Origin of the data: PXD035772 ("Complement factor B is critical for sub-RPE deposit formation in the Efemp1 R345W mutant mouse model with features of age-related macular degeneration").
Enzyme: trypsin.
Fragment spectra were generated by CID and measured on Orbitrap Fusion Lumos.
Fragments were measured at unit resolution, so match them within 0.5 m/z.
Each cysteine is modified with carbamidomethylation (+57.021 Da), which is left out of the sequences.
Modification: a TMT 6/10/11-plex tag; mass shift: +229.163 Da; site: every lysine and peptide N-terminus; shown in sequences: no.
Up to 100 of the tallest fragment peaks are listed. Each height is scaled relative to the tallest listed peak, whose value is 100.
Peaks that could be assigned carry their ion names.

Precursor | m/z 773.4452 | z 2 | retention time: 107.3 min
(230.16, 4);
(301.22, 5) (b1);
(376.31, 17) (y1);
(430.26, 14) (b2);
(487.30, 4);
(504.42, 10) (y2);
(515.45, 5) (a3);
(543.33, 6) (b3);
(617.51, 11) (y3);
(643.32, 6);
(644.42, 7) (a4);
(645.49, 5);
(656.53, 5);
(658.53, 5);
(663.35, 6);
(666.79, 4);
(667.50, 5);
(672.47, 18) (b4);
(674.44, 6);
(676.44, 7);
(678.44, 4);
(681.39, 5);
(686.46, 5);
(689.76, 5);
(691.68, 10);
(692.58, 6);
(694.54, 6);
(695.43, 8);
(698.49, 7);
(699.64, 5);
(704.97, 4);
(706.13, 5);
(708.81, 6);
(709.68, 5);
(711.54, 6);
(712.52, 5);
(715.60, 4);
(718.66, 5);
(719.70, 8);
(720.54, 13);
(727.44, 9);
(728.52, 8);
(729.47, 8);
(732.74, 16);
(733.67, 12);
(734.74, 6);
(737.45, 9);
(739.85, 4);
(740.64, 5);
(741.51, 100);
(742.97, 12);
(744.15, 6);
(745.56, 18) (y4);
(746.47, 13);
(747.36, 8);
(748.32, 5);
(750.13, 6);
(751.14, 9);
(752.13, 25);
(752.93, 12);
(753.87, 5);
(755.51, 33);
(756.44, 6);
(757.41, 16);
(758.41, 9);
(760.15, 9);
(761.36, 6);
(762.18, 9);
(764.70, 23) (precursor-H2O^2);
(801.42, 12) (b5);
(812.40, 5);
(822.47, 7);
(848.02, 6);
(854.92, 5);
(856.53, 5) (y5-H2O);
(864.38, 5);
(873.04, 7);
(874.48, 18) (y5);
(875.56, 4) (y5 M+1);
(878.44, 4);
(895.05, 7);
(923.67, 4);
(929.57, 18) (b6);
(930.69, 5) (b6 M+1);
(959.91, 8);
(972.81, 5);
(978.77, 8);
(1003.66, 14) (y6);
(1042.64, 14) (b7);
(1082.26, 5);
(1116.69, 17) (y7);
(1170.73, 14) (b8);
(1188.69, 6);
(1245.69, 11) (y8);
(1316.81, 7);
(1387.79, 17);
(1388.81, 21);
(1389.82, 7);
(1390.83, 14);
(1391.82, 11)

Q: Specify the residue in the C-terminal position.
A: Lysine, K.

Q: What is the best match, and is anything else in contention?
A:
1. AELEEQLQK	very strong

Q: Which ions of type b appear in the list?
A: b1, b2, b3, b4, b5, b6, b7 and b8.

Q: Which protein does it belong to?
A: Pericentrin (Pcnt, P48725), residues 746 to 754.

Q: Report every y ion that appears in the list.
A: y1, y2, y3, y4, y5, y6, y7 and y8.

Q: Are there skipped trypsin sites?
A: Missed sites: 0.